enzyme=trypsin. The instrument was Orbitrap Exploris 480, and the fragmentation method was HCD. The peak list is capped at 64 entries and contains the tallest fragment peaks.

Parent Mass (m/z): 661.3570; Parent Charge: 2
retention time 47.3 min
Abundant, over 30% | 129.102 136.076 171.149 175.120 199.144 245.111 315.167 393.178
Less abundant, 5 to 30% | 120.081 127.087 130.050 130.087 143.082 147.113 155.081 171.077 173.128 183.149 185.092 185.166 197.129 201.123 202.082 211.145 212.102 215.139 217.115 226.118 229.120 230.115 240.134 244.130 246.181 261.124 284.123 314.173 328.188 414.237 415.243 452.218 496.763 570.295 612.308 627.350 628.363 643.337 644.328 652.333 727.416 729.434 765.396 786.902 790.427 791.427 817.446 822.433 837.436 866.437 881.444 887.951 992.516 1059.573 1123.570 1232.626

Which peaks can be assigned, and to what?
ion	m/z
y_1	147.113
y_4	452.218
y_6	652.333
y_8	881.444
y_10	1123.570
b_2	199.144
b_3	328.188
y_1-H2O	129.102
y_1-NH3	130.087
y_8-CH4SO	817.446
y_10-CH4SO	1059.573
a_2	171.149

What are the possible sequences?
* VVELTQSLGTM[Oxidation]K	very high

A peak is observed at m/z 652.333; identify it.
Assignment for m/z 652.333: y_6, i.e. the last 6 residues (SLGTMK), charge 1+.

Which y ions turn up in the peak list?
y1, y4, y6, y8 and y10.

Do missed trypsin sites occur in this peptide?
Count: 0.

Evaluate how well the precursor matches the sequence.
Theory gives m/z 661.3552; the error is then +2.7 ppm.